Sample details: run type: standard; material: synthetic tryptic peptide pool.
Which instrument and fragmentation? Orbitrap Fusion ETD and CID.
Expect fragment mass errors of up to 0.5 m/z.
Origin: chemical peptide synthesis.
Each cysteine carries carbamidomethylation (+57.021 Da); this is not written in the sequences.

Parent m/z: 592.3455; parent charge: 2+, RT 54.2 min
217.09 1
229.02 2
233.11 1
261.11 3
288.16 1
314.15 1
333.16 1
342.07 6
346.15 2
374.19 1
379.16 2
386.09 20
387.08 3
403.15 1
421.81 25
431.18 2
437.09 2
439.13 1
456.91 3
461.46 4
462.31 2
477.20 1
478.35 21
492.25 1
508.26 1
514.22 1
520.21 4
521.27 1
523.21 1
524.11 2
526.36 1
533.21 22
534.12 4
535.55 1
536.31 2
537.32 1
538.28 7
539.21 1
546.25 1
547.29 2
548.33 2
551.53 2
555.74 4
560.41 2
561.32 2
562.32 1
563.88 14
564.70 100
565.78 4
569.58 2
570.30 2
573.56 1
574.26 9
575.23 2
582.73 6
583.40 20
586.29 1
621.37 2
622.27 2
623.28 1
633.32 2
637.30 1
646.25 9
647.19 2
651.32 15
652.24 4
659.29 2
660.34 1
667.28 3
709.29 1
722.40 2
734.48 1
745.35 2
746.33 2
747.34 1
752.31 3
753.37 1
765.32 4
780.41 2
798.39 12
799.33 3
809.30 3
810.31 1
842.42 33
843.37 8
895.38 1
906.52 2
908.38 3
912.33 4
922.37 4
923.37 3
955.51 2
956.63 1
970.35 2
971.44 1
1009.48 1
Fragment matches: [(386.09, "y3 +PNR"), (533.21, "y4 +F"), (646.25, "y5 +L"), (745.35, "y6 +V"), (842.42, "y7 +P"), (421.81, "y7++"), (478.35, "y8++ +L"), (342.07, "b3 +LDL"), (538.28, "b5 +PV"), (651.32, "b6 +L"), (798.39, "b7 +F"), (520.21, "b5-H2O"), (633.32, "b6-H2O"), (780.41, "b7-H2O"), (583.40, "precursor-H2O++"), (387.08, "y3 isotope"), (521.27, "b5-H2O isotope"), (534.12, "y4 isotope"), (539.21, "b5 isotope"), (647.19, "y5 isotope"), (652.24, "b6 isotope"), (799.33, "b7 isotope"), (843.37, "y7 isotope")]
Peptide matches: {"LDLPVLFPNR": "confident"}
Modified residues: none; Formula: C56H90N14O14; Calculated monoisotopic mass: 1182.6761 Da; Matched intensity: 47%; Bonds covered: 6 of 9; Neutral mass: 1182.676 Da; Order taken from the database: L1-D2, P8-R10